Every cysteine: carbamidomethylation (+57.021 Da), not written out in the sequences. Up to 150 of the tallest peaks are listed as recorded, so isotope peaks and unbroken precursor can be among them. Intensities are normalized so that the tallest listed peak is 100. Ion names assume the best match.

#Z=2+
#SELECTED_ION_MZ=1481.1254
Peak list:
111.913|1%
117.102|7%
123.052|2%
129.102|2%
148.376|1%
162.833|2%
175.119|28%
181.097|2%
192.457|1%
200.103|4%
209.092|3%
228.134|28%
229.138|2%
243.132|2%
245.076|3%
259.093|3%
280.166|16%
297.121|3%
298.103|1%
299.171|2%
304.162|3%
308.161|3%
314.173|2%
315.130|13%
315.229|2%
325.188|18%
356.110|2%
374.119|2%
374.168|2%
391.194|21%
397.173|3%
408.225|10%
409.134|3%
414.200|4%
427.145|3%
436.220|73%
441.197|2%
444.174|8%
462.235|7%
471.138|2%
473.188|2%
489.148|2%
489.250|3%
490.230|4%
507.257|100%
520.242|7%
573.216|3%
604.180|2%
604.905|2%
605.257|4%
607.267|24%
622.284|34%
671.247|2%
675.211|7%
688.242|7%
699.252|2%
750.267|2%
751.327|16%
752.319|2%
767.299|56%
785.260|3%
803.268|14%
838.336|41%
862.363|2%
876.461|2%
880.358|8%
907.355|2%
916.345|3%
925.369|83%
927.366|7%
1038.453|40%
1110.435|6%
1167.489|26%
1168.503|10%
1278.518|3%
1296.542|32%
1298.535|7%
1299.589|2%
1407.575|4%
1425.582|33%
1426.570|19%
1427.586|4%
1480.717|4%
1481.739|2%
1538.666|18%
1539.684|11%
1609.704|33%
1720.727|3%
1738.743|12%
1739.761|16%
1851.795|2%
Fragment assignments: 175.119 (y1 +R) | 304.162 (y2 +E) | 391.194 (y3 +S) | 520.242 (y4 +E) | 607.267 (y5 +S) | 767.299 (y6 +C) | 838.336 (y7 +A) | 925.369 (y8 +S) | 1038.453 (y9 +L) | 1167.489 (y10 +E) | 1296.542 (y11 +E) | 1425.582 (y12 +E) | 1538.666 (y13 +L) | 1609.704 (y14 +A) | 1738.743 (y15 +E) | 209.092 (b2 +(pyro)-QP) | 308.161 (b3 +V) | 436.220 (b4 +Q) | 507.257 (b5 +A) | 622.284 (b6 +D) | 751.327 (b7 +E) | 374.168 (y3-17) | 750.267 (y6-17) | 907.355 (y8-18) | 1278.518 (y11-18) | 1407.575 (y12-18) | 1720.727 (y15-18) | 489.250 (b5-18) | 490.230 (b5-17) | 605.257 (b6-17) | 862.363 (b8-18) | 181.097 (a2) | 280.166 (a3) | 408.225 (a4) | 200.103 (int QA) | 228.134 (int VQ) | 243.132 (int IE) | 245.076 (int DE) | 259.093 (int EE) | 299.171 (int VQA) | 314.173 (int IEA) | 315.130 (int QAD) | 325.188 (int PVQ) | 356.110 (int DEE-18) | 374.119 (int DEE) | 414.200 (int VQAD) | 444.174 (int QADE) | 473.188 (int EDDI) | 489.148 (int DEED) | 229.138 (int VQ 13C)
Assignment: (pyro)-QPVQADEEDDIEALEEELSACSESER, probability 99%
Calculated monoisotopic mass: 2960.2353 Da
From protein: Uncharacterized protein LOC118266793 (LOC118266793, A0A9R0E5K7)
Residues: 835-860
Precursor neutral mass: 2960.236 Da

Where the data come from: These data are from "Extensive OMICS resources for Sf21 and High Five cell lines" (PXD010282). The study's record names Spodoptera frugiperda and Trichoplusia ni. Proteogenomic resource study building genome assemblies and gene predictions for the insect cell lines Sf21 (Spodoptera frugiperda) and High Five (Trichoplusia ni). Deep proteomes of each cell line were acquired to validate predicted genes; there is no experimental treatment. The sample: strain: Sf21; material: cells; extract: tryptic peptides, high pH reversed-phase prefractionated; method: MaxQuant Andromeda peak list, HCD FTMS. The enzyme used for digestion was trypsin. Where isotope peaks gave a fragment's charge, it was converted to its singly charged m/z.